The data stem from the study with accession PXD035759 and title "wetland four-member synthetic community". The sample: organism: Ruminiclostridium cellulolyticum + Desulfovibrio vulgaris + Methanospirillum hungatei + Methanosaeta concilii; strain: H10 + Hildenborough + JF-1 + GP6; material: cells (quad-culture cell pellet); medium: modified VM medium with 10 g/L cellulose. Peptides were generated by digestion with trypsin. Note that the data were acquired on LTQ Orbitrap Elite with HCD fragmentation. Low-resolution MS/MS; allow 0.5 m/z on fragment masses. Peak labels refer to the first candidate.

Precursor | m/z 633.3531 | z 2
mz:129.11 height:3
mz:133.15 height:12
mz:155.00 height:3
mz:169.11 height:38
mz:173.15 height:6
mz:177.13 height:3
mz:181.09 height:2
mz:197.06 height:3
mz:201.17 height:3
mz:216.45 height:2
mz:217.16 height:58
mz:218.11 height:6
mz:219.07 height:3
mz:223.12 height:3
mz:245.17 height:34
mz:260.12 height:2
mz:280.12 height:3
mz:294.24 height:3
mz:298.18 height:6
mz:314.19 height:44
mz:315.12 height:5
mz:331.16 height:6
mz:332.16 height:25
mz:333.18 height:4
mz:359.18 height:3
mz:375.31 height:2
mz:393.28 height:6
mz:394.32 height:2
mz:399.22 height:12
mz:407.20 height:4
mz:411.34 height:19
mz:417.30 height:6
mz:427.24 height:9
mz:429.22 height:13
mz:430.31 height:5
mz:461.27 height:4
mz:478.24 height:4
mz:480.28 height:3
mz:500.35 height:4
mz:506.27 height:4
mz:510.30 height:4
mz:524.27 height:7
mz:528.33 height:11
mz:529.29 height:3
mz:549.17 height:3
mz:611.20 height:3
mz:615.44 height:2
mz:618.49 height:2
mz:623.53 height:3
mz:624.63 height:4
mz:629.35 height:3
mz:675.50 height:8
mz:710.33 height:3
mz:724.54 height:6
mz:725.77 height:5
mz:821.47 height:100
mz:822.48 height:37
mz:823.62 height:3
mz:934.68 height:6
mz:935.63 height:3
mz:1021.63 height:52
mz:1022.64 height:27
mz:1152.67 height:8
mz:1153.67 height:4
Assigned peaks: 129.11 -> y1-18 | 217.16 -> a2 | 245.17 -> b2 | 294.24 -> y2 | 314.19 -> b3-18 | 332.16 -> b3 | 375.31 -> y3-18 | 393.28 -> y3 | 411.34 -> y7^2+ | 417.30 -> a4 | 427.24 -> b4-18 | 506.27 -> y4-18 | 615.44 -> a6 | 623.53 -> y5 | 821.47 -> y7 | 822.48 -> y7 iso1 | 934.68 -> y8 | 935.63 -> y8 iso1 | 1021.63 -> y9 | 1022.64 -> y9 iso1 | 1152.67 -> y10 | 1153.67 -> y10 iso1
Rank 1: IMSIPTVMVFK
Conf.: almost certain, 99%
Formula: C59H100N12O14S2; Precursor mass error: -0.5 ppm; Explained intensity: 67%; Cleavages seen: 7 of 10; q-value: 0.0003; Protein's organism: Ruminiclostridium cellulolyticum; Measured neutral mass: 1264.692 Da